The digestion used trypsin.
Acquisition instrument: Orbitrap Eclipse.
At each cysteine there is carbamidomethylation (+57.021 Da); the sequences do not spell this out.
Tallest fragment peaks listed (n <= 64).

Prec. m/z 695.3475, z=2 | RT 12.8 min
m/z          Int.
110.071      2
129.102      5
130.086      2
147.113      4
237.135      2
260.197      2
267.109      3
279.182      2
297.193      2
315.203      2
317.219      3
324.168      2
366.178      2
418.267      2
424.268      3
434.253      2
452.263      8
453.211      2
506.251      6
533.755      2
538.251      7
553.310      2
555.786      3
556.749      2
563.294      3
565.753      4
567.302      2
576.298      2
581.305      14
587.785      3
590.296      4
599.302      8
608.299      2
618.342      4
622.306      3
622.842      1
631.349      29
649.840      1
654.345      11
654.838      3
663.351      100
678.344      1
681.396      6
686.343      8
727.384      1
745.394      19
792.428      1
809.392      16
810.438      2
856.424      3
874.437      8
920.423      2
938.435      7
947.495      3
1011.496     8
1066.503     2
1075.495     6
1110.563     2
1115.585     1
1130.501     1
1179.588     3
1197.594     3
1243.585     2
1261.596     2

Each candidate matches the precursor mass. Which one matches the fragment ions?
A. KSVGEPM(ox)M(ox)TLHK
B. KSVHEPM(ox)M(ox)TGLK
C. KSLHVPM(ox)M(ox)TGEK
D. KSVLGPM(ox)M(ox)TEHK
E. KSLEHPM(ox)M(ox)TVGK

B, that is, KSVHEPM(ox)M(ox)TGLK. Ion matches (b and y): 8 for A, 16 for B, 5 for C, 8 for D and 5 for E.

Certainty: 99%
Peak assignments: 147.11 -> y1, 260.20 -> y2, 317.22 -> y3, 418.27 -> y4, 809.39 -> y7, 938.44 -> y8, 1075.50 -> y9, 538.25 -> y9++, 587.79 -> y10++, 1261.60 -> y11, 315.20 -> b3, 452.26 -> b4, 581.31 -> b5, 1130.50 -> b10, 565.75 -> b10++, 1243.59 -> b11, 129.10 -> y1-H2O, 130.09 -> y1-NH3, 745.39 -> y7-CH4SO, 874.44 -> y8-CH4SO, 920.42 -> y8-H2O, 1011.50 -> y9-CH4SO, 506.25 -> y9-CH4SO++, 1110.56 -> y10-CH4SO, 555.79 -> y10-CH4SO++, 1197.59 -> y11-CH4SO, 297.19 -> b3-H2O, 434.25 -> b4-H2O, 563.29 -> b5-H2O, 1066.50 -> b10-CH4SO, 556.75 -> b10-H2O++, 1179.59 -> b11-CH4SO, 424.27 -> a4, 553.31 -> a5, 663.35 -> p-CH4SO++, 686.34 -> p-H2O++, 324.17 -> internal SVH, 366.18 -> internal VHE, 453.21 -> internal SVHE, 110.07 -> imm(H)